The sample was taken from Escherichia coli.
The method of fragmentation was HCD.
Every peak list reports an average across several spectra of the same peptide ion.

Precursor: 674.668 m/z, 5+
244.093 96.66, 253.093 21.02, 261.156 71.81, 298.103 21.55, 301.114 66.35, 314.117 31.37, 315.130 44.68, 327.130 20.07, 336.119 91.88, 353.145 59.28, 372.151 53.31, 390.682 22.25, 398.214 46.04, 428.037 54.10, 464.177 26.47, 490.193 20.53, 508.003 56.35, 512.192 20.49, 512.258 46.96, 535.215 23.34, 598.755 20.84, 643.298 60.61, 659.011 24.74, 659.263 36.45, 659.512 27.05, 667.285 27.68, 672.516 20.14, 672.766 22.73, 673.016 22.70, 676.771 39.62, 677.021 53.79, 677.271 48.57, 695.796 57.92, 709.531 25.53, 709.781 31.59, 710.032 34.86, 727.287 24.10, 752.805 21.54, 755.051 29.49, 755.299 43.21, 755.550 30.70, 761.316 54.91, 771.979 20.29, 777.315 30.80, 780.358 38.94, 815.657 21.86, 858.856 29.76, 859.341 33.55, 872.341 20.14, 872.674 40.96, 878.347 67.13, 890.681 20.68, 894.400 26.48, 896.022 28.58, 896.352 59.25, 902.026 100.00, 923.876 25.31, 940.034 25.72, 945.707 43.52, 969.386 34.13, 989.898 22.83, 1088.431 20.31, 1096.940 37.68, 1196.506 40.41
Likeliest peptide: YGDQAMAGMDHSQMMGHMGHGNMNHMNHGGK (0.99)
Modifications: none
Calculated monoisotopic mass: 3368.3031 Da
Source protein: Multicopper oxidase CueO (cueO, P36649)
Position in protein: 371-401
Stretches of unproven order: Y1-D3, S12-M14, M15-H17, G21-M23, G29-K31
Fragment matches: 244.093 -> int. DQ; 253.093 -> int. DH; 261.156 -> y3+; 301.114 -> int. GDQ; 315.130 -> int. DQA; 336.119 -> b3+; 372.151 -> int. GDQA; 390.682 -> y7++; 398.214 -> y4+; 464.177 -> b4+; 512.258 -> y5+; 535.215 -> b5+; 598.755 -> y11++; 643.298 -> y6+; 667.285 -> y12++; 695.796 -> y13++; 752.805 -> y14-NH3++; 761.316 -> y14++; 777.315 -> y21+++; 780.358 -> y7+; 815.657 -> y22+++; 859.341 -> y23+++; 878.347 -> y24+++; 894.400 -> y8+; 902.026 -> y25+++; 923.876 -> y17++; 945.707 -> y26+++; 969.386 -> y27+++; 1088.431 -> y20-NH3++; 1096.940 -> y20++; 1196.506 -> y11+